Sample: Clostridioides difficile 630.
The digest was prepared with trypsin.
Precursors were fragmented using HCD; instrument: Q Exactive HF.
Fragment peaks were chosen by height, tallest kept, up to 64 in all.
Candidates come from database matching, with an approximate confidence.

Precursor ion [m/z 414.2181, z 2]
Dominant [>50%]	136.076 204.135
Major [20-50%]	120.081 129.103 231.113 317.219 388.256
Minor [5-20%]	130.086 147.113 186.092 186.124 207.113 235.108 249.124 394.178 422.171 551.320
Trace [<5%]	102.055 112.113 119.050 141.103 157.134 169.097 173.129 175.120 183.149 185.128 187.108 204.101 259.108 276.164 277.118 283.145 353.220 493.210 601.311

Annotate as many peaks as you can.
- 102.055: a1
- 120.081: F immonium
- 129.103: y1-H2O
- 130.086: y1-NH3
- 136.076: Y immonium
- 147.113: y1
- 157.134: internal AL-CO
- 185.128: internal AL
- 186.124: y2-H2O
- 187.108: y2-NH3
- 204.135: y2
- 207.113: internal YA-CO
- 235.108: internal YA
- 249.124: a2
- 259.108: b2-H2O
- 276.164: y5++
- 277.118: b2
- 317.219: y3
- 388.256: y4
- 422.171: b3-H2O
- 493.210: b4-H2O
- 551.320: y5

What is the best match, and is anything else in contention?
EFYALGK
ID confidence: 99%

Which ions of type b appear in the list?
b2.

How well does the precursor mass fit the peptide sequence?
The error is -1.0 ppm, given a calculated m/z of 414.2185.